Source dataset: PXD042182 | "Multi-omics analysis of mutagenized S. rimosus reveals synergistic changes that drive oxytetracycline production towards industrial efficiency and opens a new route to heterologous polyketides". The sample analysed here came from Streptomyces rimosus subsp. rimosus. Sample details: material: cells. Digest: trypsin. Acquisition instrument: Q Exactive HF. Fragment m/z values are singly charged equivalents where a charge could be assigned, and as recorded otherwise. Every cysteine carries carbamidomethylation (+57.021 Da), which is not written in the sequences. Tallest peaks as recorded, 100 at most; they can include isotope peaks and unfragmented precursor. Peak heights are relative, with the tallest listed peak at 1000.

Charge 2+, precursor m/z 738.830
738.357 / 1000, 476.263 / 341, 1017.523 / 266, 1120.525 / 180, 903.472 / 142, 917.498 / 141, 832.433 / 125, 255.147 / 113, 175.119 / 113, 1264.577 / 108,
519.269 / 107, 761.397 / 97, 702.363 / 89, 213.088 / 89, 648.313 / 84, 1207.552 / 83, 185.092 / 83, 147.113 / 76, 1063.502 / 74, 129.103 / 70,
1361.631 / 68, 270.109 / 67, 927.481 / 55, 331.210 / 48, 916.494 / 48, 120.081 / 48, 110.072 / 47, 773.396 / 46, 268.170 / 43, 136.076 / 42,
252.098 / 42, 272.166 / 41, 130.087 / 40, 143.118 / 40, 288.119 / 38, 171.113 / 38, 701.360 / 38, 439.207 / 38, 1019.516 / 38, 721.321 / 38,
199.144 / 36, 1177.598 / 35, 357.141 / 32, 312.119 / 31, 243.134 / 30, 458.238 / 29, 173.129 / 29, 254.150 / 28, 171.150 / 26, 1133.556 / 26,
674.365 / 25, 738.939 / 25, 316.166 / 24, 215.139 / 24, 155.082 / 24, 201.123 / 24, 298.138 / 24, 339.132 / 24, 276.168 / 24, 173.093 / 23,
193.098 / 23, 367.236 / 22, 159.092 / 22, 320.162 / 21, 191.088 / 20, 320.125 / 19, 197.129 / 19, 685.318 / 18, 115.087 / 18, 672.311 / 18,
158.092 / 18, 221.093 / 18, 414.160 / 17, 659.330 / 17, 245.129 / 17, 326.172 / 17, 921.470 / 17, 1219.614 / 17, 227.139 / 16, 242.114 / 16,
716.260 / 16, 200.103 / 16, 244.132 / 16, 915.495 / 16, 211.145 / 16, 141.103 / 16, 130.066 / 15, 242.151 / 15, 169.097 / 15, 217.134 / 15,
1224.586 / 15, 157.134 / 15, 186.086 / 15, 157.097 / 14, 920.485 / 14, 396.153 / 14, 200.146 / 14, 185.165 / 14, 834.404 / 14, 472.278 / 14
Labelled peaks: y1-NH3 = 158.092, imm W = 159.092, y1 = 175.119, a2 = 185.092, b2 = 213.088, a3 = 242.114, b3-H2O = 252.098, b3 = 270.109, y2 = 276.168, b4-H2O = 339.132, b4 = 357.141, b5-H2O = 396.153, b5 = 414.160, y4 = 519.269, y5 = 648.313, y13-H2O(2+) = 672.311, y6 = 761.397, y7 = 832.433, y8 = 903.472, y9 = 1063.502, y10 = 1120.525, y11 = 1207.552, y12 = 1264.577, y13 = 1361.631
Top candidate: DPGSGCAALEGWTR
Confidence in the match: 99%
PTMs: only the fixed ones
Elemental formula: C61H93N19O22S
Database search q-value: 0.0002
Organism: Streptomyces rimosus
Residues the ladder does not order: G11-W12